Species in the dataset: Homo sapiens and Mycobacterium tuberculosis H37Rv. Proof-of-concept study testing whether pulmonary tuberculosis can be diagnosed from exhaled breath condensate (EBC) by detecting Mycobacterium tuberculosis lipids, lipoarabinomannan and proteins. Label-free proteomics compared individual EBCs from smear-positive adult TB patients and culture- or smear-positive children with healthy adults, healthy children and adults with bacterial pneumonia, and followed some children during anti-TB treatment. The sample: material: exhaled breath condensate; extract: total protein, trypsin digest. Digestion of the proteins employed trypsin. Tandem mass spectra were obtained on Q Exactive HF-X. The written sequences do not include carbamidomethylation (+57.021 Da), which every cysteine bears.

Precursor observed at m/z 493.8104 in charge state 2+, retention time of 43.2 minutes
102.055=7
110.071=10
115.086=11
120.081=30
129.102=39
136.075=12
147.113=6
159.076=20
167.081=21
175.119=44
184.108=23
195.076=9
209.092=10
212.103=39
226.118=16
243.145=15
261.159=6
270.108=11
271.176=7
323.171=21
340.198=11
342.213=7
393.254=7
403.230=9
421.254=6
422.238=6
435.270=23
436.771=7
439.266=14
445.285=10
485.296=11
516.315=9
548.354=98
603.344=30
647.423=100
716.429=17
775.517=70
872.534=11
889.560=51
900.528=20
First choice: KNPIVFIR (0.80); else KNPVIFIR (0.10)
These differ by one swap of neighbours.
Assignments, taking the likeliest candidate: 120.081: immonium F, 175.119: y(1), 226.118: b(2)-NH3, 243.145: b(2), 271.176: y(2)-NH3, 323.171: b(3)-NH3, 340.198: b(3), 421.254: y(7)-NH3^2, 435.270: y(3), 485.296: precursor-NH3^2, 647.423: y(5)